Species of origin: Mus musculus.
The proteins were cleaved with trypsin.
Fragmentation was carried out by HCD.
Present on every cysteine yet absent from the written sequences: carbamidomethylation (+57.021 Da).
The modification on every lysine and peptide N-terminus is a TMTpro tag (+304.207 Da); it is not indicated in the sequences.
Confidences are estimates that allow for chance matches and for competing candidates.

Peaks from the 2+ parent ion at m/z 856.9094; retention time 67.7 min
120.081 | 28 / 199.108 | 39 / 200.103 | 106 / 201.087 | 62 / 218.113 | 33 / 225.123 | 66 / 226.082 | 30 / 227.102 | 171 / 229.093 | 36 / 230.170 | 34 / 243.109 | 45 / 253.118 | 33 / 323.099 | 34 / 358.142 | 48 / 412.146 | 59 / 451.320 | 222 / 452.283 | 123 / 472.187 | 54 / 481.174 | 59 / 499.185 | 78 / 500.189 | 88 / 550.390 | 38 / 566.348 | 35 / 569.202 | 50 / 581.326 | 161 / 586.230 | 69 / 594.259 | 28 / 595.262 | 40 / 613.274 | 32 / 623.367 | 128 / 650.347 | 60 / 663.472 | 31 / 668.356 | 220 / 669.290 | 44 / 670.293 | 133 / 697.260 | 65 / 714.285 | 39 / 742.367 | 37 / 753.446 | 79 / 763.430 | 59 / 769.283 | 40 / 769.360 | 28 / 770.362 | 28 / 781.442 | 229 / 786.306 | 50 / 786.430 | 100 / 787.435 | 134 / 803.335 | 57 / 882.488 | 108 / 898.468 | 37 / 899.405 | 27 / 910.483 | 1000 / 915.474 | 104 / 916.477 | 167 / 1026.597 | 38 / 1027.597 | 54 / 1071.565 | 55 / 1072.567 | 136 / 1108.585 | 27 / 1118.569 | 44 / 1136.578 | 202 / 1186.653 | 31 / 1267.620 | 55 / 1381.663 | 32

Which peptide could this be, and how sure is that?
FESLEPEMNNQA [secure]

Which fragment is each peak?
218.113,y2
803.335,y7
452.283,b1
581.326,b2
668.356,b3
781.442,b4
910.483,b5
1136.578,b7
1267.620,b8
1381.663,b9
200.103,y2-H2O
201.087,y2-NH3
786.306,y7-NH3
650.347,b3-H2O
763.430,b4-H2O
1118.569,b7-H2O
753.446,a4
882.488,a5
1108.585,a7
199.108,internal EP-CO
227.102,internal EP
229.093,internal NN
243.109,internal NQ
358.142,internal PEM
472.187,internal PEMN
586.230,internal PEMNN
714.285,internal PEMNNQ
120.081,imm F